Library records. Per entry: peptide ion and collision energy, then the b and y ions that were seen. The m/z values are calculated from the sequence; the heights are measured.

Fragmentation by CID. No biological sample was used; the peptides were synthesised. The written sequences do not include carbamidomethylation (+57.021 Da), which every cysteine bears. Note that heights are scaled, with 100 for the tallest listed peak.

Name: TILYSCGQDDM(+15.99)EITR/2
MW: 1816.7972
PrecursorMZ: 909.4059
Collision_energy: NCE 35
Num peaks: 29
276.167 10 y2+
328.223 10 b3+
389.251 7 y3+
491.286 13 b4+
518.293 11 y4+
578.318 5 b5+
620.750 4 y10++
664.266 19 y11++
665.329 10 y5+
738.349 6 b6+
745.798 54 y12++
780.356 15 y6+
795.371 3 b7+
802.340 100 y13++
858.882 2 y14++
895.383 21 y7+
923.429 2 b8+
1023.441 9 y8+
1038.456 8 b9+
1080.463 38 y9+
1153.483 4 b10+
1240.493 29 y10+
1300.518 3 b11+
1327.525 58 y11+
1429.561 5 b12+
1490.589 17 y12+
1542.645 15 b13+
1603.673 5 y13+
1643.693 4 b14+

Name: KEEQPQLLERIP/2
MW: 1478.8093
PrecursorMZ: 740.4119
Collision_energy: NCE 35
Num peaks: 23
258.145 2 b2+
385.256 8 y3+
387.187 4 b3+
434.766 2 y7++
483.766 2 b8++
514.298 9 y4+
515.246 5 b4+
548.288 1 b9++
611.843 1 y10++
612.299 4 b5+
626.338 42 b10++
627.382 16 y5+
676.364 3 y11++
682.880 100 b11++
853.441 6 b7+
868.525 3 y7+
965.578 64 y8+
966.525 33 b8+
1093.636 10 y9+
1095.568 6 b9+
1222.679 11 y10+
1351.722 10 y11+
1364.753 2 b11+

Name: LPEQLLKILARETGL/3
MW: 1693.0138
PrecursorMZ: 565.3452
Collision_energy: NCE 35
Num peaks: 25
211.144 1 b2+
380.222 3 y7++
411.758 4 b7++
436.764 7 y8++
468.245 16 b4+
500.811 7 y9++
524.842 7 b9++
557.353 3 y10++
575.315 4 y5+
581.329 9 b5+
613.895 4 y11++
638.411 3 b11++
646.352 29 y6+
677.924 7 y12++
694.413 12 b6+
702.932 3 b12++
742.446 41 y13++
753.456 15 b13++
759.436 22 y7+
781.967 21 b14++
790.972 100 y14++
822.508 12 b7+
872.520 7 y8+
935.592 3 b8+
1000.615 1 y9+

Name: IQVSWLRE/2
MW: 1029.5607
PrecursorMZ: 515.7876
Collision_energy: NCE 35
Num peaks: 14
242.150 39 b2+
304.162 6 y2+
341.218 15 b3+
417.246 9 y3+
428.250 5 b4+
442.261 17 b7++
459.246 8 y7++
603.325 10 y4+
614.330 3 b5+
690.357 47 y5+
727.414 2 b6+
789.425 100 y6+
883.515 3 b7+
917.484 2 y7+

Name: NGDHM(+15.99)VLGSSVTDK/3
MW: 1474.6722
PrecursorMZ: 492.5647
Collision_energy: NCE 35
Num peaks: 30
147.113 1 y1+
262.140 1 y2+
275.148 1 y5++
286.100 1 b5++
318.664 4 y6++
335.634 8 b6++
347.174 2 y7++
363.187 7 y3+
392.176 49 b7++
403.716 9 y8++
420.687 6 b8++
424.158 2 b4+
453.251 1 y9++
462.256 9 y4+
464.203 19 b9++
507.719 2 b10++
549.288 11 y5+
557.253 2 b11++
571.193 2 b5+
595.298 3 y11++
607.777 3 b12++
636.320 15 y6+
652.811 10 y12++
665.291 3 b13++
670.261 17 b6+
681.322 9 y13++
693.341 100 y7+
783.345 6 b7+
806.425 9 y8+
840.367 3 b8+

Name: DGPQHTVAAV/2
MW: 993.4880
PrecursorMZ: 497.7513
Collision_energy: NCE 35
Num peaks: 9
189.123 7 y2+
260.160 4 y3+
403.693 8 b8++
411.727 4 y8++
439.212 100 b9++
597.336 1 y6+
735.342 16 b7+
806.379 22 b8+
877.416 17 b9+

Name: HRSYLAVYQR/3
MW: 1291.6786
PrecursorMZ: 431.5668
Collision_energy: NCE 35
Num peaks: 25
147.587 1 b2++
175.119 3 y1+
191.103 1 b3++
233.624 8 y3++
272.635 9 b4++
283.158 10 y4++
294.167 2 b2+
303.178 17 y2+
318.677 3 y5++
329.177 37 b5++
364.696 72 b6++
375.219 1 y6++
381.199 1 b3+
414.230 48 b7++
466.241 100 y3+
495.761 6 b8++
544.263 12 b4+
559.791 3 b9++
565.309 51 y4+
578.317 4 y9++
636.346 38 y5+
657.347 18 b5+
728.384 31 b6+
749.430 2 y6+
827.452 5 b7+

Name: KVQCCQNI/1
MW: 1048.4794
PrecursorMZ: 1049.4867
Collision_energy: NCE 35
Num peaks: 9
356.229 5 b3+
516.260 14 b4+
534.234 7 y4+
676.291 30 b5+
694.265 20 y5+
804.349 94 b6+
822.323 28 y6+
918.392 100 b7+
921.392 23 y7+

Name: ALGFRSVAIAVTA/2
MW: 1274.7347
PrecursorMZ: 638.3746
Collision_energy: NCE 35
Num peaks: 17
191.103 8 y2+
290.171 3 y3+
361.208 10 y4+
401.732 3 b8++
458.274 3 b9++
474.292 3 y5+
493.793 25 b10++
543.327 73 b11++
545.319 6 b5+
546.314 2 y11++
593.851 100 b12++
602.856 2 y12++
731.420 4 b7+
802.457 6 b8+
915.541 46 b9+
986.578 22 b10+
1085.647 35 b11+

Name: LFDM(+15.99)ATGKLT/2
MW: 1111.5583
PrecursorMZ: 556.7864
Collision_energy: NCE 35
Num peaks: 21
233.150 26 y2+
261.160 11 b2+
361.245 3 y3+
369.197 3 y7++
376.187 6 b3+
418.266 17 y4+
426.710 7 y8++
440.715 19 b8++
497.257 100 b9++
500.244 6 y9++
519.314 17 y5+
523.222 6 b4+
590.351 7 y6+
594.259 9 b5+
695.307 11 b6+
737.386 7 y7+
752.328 6 b7+
852.413 39 y8+
880.423 50 b8+
993.507 30 b9+
999.482 1 y9+

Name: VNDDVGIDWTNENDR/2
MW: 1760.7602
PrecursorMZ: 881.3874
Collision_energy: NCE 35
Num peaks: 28
290.146 1 y2+
329.146 2 b3+
404.189 5 y3+
444.173 13 b4+
525.218 2 y8++
533.231 7 y4+
543.241 13 b5+
600.262 5 b6+
647.274 20 y5+
659.805 2 y11++
713.346 26 b7+
717.318 1 y12++
748.322 31 y6+
774.832 5 y13++
828.373 15 b8+
831.853 4 y14++
934.401 33 y7+
1014.453 13 b9+
1049.428 100 y8+
1115.500 7 b10+
1162.512 13 y9+
1219.534 85 y10+
1229.543 3 b11+
1318.602 14 y11+
1358.586 3 b12+
1433.629 4 y12+
1548.656 3 y13+
1587.656 3 b14+

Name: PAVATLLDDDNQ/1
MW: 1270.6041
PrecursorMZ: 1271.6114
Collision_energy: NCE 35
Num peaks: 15
440.250 5 b5+
491.173 2 y4+
553.334 27 b6+
606.200 3 y5+
666.419 40 b7+
719.284 22 y6+
781.445 69 b8+
832.368 21 y7+
896.472 62 b9+
933.416 34 y8+
1004.453 28 y9+
1011.499 100 b10+
1103.521 12 y10+
1125.542 84 b11+
1174.559 4 y11+

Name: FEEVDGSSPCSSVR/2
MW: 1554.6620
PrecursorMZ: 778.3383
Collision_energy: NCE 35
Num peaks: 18
277.118 18 b2+
361.219 6 y3+
406.161 24 b3+
448.251 12 y4+
505.229 18 b4+
620.256 47 b5+
640.283 6 y12++
677.278 12 b6+
705.335 100 y6+
764.310 24 b7+
792.367 53 y7+
851.342 29 b8+
879.399 18 y8+
936.420 47 y9+
1051.447 59 y10+
1150.516 24 y11+
1279.558 12 y12+
1381.558 6 b13+